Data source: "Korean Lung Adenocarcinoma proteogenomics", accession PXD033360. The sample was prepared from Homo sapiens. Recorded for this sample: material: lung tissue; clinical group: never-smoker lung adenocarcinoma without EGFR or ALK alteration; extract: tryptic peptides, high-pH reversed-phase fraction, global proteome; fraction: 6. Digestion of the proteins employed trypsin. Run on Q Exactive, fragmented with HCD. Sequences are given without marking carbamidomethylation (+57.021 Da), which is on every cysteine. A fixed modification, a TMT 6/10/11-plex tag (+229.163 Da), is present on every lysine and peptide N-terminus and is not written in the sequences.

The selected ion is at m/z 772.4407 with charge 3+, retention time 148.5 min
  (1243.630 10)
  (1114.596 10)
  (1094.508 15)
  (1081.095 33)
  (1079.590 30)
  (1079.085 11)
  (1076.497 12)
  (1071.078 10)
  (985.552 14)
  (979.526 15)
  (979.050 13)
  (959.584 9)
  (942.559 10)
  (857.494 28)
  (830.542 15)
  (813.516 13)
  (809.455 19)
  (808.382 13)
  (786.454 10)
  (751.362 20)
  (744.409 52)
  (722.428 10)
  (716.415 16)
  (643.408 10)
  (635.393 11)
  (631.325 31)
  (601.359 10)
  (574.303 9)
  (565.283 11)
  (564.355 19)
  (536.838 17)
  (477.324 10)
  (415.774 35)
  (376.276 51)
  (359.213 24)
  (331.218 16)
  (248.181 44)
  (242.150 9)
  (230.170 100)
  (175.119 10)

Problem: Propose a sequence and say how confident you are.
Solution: ETNGLLQEELEGLQRK
Est. probability: 0.99
Runners-up: none

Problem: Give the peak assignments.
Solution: 376.276 y1, 830.542 y5, 415.774 y5 2+, 959.584 y6, 536.838 y7 2+, 601.359 y8 2+, 786.454 y11 2+, 979.050 y15 2+, 359.213 b1, 574.303 b3, 631.325 b4, 744.409 b5, 857.494 b6, 985.552 b7, 1114.596 b8, 1243.630 b9, 643.408 y3-NH3, 813.516 y5-NH3, 942.559 y6-NH3, 331.218 a1, 716.415 a5, 242.150 int. LQ, 230.170 tag ion

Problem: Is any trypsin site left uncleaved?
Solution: 1, after R15.

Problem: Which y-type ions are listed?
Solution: y1, y5, y6, y7, y8, y11 and y15.

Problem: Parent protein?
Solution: Mitotic spindle assembly checkpoint protein MAD1 (MAD1L1, Q9Y6D9), residues 274 to 289.